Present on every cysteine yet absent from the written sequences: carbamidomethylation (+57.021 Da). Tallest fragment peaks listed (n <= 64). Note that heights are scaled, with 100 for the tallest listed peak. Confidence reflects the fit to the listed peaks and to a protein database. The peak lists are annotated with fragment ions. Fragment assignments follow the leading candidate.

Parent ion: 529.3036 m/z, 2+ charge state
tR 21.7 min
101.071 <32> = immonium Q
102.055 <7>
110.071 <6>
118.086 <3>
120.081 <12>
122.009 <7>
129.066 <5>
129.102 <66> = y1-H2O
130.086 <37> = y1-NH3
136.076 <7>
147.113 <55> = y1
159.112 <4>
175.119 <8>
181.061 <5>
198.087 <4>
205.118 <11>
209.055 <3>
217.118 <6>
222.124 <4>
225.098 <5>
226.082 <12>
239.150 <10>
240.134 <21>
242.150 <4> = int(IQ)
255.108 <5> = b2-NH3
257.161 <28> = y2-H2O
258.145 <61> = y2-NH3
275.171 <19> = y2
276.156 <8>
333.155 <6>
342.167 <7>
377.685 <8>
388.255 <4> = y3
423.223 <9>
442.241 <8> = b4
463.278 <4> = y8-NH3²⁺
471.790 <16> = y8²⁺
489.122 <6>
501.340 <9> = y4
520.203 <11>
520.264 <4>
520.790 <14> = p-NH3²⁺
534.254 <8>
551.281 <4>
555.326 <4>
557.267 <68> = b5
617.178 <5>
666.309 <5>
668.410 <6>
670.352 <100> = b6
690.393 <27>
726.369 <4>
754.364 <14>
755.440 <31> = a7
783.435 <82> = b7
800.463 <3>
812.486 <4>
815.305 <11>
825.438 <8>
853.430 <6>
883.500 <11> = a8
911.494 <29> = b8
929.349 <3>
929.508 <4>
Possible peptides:
1) DRAVDLIQK (secure, 99%)
Modified residues: none | Error: -0.1 ppm | Intensity explained: 68% | Order not shown by the fragments: R2-V4

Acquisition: Digestion enzyme: trypsin. Recorded on Q Exactive HF-X.